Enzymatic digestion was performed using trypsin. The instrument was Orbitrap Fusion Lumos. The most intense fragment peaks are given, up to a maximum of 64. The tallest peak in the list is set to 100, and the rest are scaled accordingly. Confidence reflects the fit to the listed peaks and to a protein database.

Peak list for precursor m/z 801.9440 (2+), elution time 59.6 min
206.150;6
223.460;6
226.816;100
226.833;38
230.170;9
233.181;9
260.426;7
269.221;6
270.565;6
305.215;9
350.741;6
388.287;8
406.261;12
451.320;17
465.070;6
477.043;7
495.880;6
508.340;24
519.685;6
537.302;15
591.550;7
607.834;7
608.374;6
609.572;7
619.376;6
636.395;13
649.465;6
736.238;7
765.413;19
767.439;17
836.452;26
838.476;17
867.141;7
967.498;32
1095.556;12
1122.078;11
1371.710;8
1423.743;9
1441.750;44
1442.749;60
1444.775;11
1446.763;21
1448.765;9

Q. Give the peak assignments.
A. b6 (967.498), b5 (836.452), y2 (508.340), b4 (765.413), y5 (838.476), y1 (451.320), y4 (767.439), b2 (537.302), y3 (636.395), b1 (406.261), b7 (1095.556), tag ion (305.215), a3 (608.374), y3-NH3 (619.376)

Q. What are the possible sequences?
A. (+304.21)-TMVEAMQGK(+304.21)
ID confidence: 0.99

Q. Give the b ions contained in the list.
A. b1, b2, b4, b5, b6 and b7.

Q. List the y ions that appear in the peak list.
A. y1, y2, y3, y4 and y5.